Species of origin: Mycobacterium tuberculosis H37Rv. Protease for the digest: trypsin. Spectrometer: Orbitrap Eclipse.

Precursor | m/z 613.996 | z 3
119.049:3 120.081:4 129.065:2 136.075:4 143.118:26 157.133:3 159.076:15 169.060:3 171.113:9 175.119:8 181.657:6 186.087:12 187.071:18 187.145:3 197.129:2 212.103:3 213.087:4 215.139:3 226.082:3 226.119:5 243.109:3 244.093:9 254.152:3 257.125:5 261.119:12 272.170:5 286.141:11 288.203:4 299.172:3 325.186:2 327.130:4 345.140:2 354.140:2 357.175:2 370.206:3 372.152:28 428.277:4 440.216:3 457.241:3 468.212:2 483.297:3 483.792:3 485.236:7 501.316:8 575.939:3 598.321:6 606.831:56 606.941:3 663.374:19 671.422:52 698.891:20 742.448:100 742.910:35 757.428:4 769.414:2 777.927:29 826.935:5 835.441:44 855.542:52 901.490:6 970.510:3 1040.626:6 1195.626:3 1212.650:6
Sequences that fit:
  GLDASALPQMVTVERPR	99%
Modified residues: none
Theoretical neutral mass: 1838.9673 Da
Bond coverage: 10 of 16
Precursor neutral mass: 1838.966 Da
Residues whose order the peaks leave open: G1-L2, P8-V11, T12-E14
Labelled peaks:
119.049 3 none
120.081 4 none
129.065 2 none
136.075 4 none
143.118 26 a(2)
157.133 3 none
159.076 15 none
169.060 3 none
171.113 9 b(2)
175.119 8 y(1)
181.657 6 none
186.087 12 none
187.071 18 none
187.145 3 none
197.129 2 none
212.103 3 none
213.087 4 none
215.139 3 none
226.082 3 none
226.119 5 none
243.109 3 none
244.093 9 none
254.152 3 none
257.125 5 none
261.119 12 none
272.170 5 y(2)
286.141 11 b(3)
288.203 4 none
299.172 3 none
325.186 2 none
327.130 4 none
345.140 2 internal DASA
354.140 2 none
357.175 2 b(4)
370.206 3 none
372.152 28 none
428.277 4 y(3)
440.216 3 none
457.241 3 none
468.212 2 none
483.297 3 none
483.792 3 none
485.236 7 none
501.316 8 none
575.939 3 none
598.321 6 y(10)-NH3++
606.831 56 y(10)++
606.941 3 none
663.374 19 y(11)++
671.422 52 none
698.891 20 y(12)++
742.448 100 none
742.910 35 none
757.428 4 y(6)
769.414 2 y(14)-NH3++
777.927 29 y(14)++
826.935 5 y(15)-NH3++
835.441 44 y(15)++
855.542 52 none
901.490 6 none
970.510 3 y(8)-NH3
1040.626 6 none
1195.626 3 y(10)-NH3
1212.650 6 y(10)